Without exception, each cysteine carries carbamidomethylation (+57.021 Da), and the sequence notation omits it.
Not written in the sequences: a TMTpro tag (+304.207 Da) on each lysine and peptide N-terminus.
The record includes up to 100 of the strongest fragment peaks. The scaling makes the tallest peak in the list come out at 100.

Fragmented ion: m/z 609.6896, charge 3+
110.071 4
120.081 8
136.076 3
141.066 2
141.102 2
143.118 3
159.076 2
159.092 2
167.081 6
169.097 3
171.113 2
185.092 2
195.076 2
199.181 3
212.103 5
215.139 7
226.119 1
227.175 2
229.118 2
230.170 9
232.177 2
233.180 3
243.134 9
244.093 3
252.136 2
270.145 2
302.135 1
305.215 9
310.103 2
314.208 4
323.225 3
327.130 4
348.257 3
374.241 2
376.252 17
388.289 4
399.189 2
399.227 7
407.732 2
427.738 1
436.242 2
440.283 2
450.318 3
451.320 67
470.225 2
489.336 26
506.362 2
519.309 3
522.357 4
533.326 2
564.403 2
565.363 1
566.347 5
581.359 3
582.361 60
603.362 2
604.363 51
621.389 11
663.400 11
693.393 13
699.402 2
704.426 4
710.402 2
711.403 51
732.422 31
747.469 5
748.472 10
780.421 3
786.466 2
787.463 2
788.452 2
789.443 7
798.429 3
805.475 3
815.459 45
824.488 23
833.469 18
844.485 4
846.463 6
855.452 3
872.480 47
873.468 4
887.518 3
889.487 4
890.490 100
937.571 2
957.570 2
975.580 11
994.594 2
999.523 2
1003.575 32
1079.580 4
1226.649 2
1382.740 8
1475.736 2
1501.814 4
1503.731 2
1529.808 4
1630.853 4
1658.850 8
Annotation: y_1 +K = 451.320 | y_2 +M = 582.361 | y_3 +E = 711.403 | y_4 +L = 824.488 | y_5 +L = 937.571 | y_6 +G = 994.594 | b_1 +A = 376.252 | b_2 +L = 489.336 | b_3 +D = 604.363 | b_4 +Q = 732.422 | b_5 +T = 833.469 | b_6 +G = 890.490 | b_7 +L = 1003.575 | y_3-H2O = 693.393 | b_5-H2O = 815.459 | b_6-H2O = 872.480 | b_6-NH3 = 873.468 | a_1 = 348.257 | a_4 = 704.426 | a_5 = 805.475 | a_7 = 975.580 | int. TG-H2O = 141.066 | int. GL-CO = 143.118 | int. TG = 159.076 | int. GL = 171.113 | int. LL-CO = 199.181 | int. LE-CO = 215.139 | int. LL = 227.175 | int. LD = 229.118 | int. LE = 243.134 | int. DQ = 244.093 | cleaved tag = 305.215
Proposed peptide: ALDQTGLLEMK
Est. probability: 99%
Molecular formula: C68[13C]14H141N15[15N]4O24S | Mass error: +0.1 ppm | Share of listed intensity explained: 73% | Neutral mass: 1826.047 Da | Termini: one end was not made by the enzyme

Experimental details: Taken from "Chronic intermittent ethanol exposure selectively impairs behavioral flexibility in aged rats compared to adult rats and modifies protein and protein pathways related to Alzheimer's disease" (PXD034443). Organism of origin: Rattus norvegicus. Recorded for this sample: material: hippocampus; time: young adult (8 weeks old at start); tmt mix: ethanol gavage and water gavage rats; fraction: 5. The digestion used trypsin. MS instrument: Q Exactive HF.